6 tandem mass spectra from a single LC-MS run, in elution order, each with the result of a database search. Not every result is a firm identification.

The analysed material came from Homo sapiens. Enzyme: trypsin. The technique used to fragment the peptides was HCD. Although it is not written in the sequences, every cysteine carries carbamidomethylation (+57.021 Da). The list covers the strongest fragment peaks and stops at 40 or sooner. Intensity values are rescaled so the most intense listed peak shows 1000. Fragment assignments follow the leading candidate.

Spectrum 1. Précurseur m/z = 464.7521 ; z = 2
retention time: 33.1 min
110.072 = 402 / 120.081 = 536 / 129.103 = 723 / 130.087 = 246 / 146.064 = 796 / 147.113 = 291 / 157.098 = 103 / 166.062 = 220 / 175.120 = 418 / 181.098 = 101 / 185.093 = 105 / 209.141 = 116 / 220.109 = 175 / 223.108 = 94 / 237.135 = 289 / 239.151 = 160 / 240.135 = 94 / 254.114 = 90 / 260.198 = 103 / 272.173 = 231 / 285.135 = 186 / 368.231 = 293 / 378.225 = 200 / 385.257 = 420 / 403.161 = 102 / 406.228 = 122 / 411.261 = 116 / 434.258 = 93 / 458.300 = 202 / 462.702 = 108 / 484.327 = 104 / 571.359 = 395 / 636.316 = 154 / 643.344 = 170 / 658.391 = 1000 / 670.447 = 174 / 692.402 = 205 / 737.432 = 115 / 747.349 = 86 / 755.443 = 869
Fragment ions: 146.064 a1; 157.098 internal PS-28; 175.120 y1; 185.093 internal PS; 368.231 y3-17; 378.225 y7^2; 385.257 y3; 484.327 y4; 571.359 y5; 658.391 y6; 737.432 y7-18; 755.443 y7
Likeliest peptide: [Acetyl]-MPSSVPLR
Confidence: high, 99%
Calculated mass: 927.4848 Da | From protein: Cytoplasmic dynein 2 intermediate chain 2 (DYNC2I2, Q96EX3)

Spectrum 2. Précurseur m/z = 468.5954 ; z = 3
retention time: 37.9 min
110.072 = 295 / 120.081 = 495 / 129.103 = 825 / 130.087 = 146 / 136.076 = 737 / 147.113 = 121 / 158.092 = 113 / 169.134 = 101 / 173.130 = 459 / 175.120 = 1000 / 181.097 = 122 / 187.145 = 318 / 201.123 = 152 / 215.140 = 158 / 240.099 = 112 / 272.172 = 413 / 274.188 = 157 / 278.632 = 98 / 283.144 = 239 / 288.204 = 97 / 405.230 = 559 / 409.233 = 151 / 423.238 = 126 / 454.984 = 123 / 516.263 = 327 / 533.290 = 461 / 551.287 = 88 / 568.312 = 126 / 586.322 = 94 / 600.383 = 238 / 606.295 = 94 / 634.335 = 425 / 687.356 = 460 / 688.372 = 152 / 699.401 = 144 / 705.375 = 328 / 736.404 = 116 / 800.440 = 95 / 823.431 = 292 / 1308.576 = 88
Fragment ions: 158.092 y1-17; 173.130 internal IS-28; 175.120 y1; 201.123 internal IS; 274.188 y2; 405.230 y3; 516.263 y4-17; 533.290 y4; 568.312 b5-18; 586.322 b5; 634.335 y5; 687.356 y6-18; 699.401 b6; 705.375 y6; 800.440 y7-18
Likeliest peptide: KQ[Deamidated]QISLATQMVR
Confidence: low, 60%
Runners-up: KQQ[Deamidated]ISLATQMVR [low, 40%]
From protein: T-complex protein 1 subunit epsilon (CCT5, P48643)

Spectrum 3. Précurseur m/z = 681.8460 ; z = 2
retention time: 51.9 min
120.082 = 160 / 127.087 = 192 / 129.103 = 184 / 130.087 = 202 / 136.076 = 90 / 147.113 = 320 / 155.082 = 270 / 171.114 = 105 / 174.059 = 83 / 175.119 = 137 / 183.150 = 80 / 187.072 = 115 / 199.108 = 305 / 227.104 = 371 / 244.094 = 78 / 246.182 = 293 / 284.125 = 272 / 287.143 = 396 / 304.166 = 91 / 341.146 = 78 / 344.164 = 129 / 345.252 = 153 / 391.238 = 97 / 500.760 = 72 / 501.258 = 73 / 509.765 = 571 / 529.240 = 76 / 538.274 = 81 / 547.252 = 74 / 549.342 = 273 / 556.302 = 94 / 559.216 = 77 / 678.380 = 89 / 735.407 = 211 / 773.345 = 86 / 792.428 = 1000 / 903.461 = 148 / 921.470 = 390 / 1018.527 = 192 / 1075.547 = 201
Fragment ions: 120.082 immonium F; 127.087 internal GP-28; 129.103 y1-18; 130.087 y1-17; 147.113 y1; 155.082 internal GP; 171.114 internal LG; 187.072 internal EG; 199.108 internal PE-28; 227.104 internal PE; 244.094 internal EGG; 246.182 y2; 284.125 internal GPE; 304.166 internal GFV; 341.146 internal GPEG; 345.252 y3; 500.760 y10-18^2; 501.258 y10-17^2; 509.765 y10^2; 538.274 y11^2; 549.342 y5; 678.380 y6; 735.407 y7; 792.428 y8; 903.461 y9-18; 921.470 y9; 1018.527 y10; 1075.547 y11
Likeliest peptide: [Carbamyl]-MLGPEGGEGFVVK
Confidence: fairly high, 90%
Calculated mass: 1361.6649 Da | From protein: Heterogeneous nuclear ribonucleoprotein F (HNRNPF, P52597)

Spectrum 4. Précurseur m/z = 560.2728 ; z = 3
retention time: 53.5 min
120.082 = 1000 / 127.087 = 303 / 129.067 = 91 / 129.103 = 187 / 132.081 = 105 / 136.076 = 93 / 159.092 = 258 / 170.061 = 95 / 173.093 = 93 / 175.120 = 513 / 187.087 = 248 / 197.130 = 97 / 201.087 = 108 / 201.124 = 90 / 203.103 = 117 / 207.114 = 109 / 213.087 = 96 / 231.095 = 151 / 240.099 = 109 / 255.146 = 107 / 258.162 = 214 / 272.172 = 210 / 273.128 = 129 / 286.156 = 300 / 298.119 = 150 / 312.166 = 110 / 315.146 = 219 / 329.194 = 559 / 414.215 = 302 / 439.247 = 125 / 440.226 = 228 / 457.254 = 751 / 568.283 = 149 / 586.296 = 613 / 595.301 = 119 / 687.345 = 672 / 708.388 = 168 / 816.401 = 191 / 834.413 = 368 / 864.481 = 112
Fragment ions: 120.082 immonium F; 159.092 immonium W; 175.120 y1; 201.124 internal LS; 255.146 y2-17; 258.162 a2; 272.172 y2; 286.156 b2; 312.166 y3-17; 315.146 internal WQ; 329.194 y3; 414.215 b3; 440.226 y4-17; 457.254 y4; 568.283 y5-18; 586.296 y5; 687.345 y6; 816.401 y7-18; 834.413 y7
Likeliest peptide: VWQLSTEFTEQGPR isolated at M+1
Confidence: medium, 70%
Runners-up: VWQ[Deamidated]LSTEFTEQGPR [very low, 20%]
From protein: Cytoplasmic dynein 2 intermediate chain 2 (DYNC2I2, Q96EX3)

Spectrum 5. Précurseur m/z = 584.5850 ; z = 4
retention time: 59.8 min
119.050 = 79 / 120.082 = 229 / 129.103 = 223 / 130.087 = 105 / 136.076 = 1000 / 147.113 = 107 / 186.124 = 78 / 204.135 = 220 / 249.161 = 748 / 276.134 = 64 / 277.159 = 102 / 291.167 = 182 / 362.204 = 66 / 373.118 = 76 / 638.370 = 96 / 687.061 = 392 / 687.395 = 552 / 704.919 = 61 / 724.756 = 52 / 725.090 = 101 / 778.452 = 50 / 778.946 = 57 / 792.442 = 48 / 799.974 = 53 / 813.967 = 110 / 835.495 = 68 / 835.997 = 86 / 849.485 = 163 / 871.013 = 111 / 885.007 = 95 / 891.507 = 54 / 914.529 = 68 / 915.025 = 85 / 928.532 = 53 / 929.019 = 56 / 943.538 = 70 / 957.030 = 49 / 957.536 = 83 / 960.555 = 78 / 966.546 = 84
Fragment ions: 120.082 immonium F; 129.103 y1-18; 130.087 y1-17; 136.076 immonium Y; 147.113 y1; 186.124 y2-18; 204.135 y2; 249.161 a2; 277.159 b2; 291.167 y3; 362.204 y4; 687.061 y19^3; 687.395 y19^3 isotope; 724.756 y20^3; 725.090 y20^3 isotope; 943.538 y10-17; 960.555 y10
Likeliest peptide: YLFAVRWSPVRPLVFAAASGK
Confidence: fairly high, 90%
Calculated mass: 2334.3001 Da | From protein: Cytoplasmic dynein 2 intermediate chain 2 (DYNC2I2, Q96EX3)

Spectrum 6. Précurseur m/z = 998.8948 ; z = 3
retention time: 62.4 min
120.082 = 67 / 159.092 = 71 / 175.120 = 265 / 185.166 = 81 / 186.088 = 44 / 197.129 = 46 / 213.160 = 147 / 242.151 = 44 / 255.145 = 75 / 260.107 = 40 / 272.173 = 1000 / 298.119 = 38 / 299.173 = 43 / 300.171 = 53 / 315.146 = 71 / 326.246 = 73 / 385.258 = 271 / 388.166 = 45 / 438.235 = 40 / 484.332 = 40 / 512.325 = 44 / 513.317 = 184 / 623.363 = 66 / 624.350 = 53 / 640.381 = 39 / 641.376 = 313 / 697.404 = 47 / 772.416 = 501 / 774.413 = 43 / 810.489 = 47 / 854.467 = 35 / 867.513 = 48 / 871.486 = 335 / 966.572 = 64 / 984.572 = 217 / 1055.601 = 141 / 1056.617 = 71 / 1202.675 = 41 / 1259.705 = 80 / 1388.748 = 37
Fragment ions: 120.082 immonium F; 159.092 immonium W; 175.120 y1; 185.166 a2; 186.088 internal QG; 213.160 b2; 242.151 internal QL; 255.145 y2-17; 260.107 internal MQ; 272.173 y2; 299.173 internal QGI; 300.171 internal LW; 315.146 internal WQ; 326.246 b3; 385.258 y3; 388.166 internal MQQ; 484.332 a4; 512.325 b4; 513.317 y4; 623.363 b5-17; 624.350 y5-17; 640.381 b5; 641.376 y5; 697.404 b6; 772.416 y6; 810.489 b7; 867.513 b8; 871.486 y7; 966.572 b9; 984.572 y8; 1055.601 y9; 1202.675 y10; 1259.705 y11; 1388.748 y12
Likeliest peptide: VLLWQGIGVGQLQLTEGFALVMQQLPR
Confidence: high, 99%
Calculated mass: 2993.6525 Da | From protein: Cytoplasmic dynein 2 intermediate chain 2 (DYNC2I2, Q96EX3)